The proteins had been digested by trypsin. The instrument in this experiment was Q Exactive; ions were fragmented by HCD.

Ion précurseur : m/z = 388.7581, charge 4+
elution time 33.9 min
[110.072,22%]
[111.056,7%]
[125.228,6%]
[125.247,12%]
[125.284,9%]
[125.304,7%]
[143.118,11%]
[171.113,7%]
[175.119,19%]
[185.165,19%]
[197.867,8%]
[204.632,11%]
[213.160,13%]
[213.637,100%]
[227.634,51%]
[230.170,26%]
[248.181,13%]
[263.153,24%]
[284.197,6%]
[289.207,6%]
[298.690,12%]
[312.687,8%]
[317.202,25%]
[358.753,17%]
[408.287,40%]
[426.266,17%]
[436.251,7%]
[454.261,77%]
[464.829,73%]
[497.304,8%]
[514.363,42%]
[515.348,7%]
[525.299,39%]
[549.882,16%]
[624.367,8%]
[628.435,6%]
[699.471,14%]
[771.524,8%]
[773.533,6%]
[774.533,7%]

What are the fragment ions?
175.119: y(1) +R, 358.753: y(4)++ +ALK(+229.16), 408.287: y(5)++ +V, 464.829: y(6)++ +L, 514.363: y(7)++ +V, 549.882: y(8)++ +A, 317.202: b(1) +(+229.16)-S, 454.261: b(2) +H, 227.634: b(2)++, 525.299: b(3) +A, 263.153: b(3)++, 624.367: b(4) +V, 312.687: b(4)++, 515.348: y(2)-NH3, 628.435: y(3)-NH3, 699.471: y(4)-NH3, 436.251: b(2)-H2O, 289.207: a(1), 426.266: a(2), 497.304: a(3), 143.118: int(AV-CO), 171.113: int(AV), 185.165: int(VL-CO), 213.160: int(VL), 284.197: int(AVL), 110.072: imm(H), 230.170: intact tag

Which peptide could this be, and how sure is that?
1. (+229.16)-SHAVLVALK(+229.16)R (almost certain)

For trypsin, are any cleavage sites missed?
Missed sites: 1, after K9.

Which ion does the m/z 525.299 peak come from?
m/z 525.299 is due to b(3), that is, the first 3 residues (SHA), charge 1+.

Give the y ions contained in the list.
y1, y4, y5, y6, y7 and y8.

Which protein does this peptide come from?
Proteasome subunit alpha type (psma1, A0A8C5A1U5), residues 71 to 80.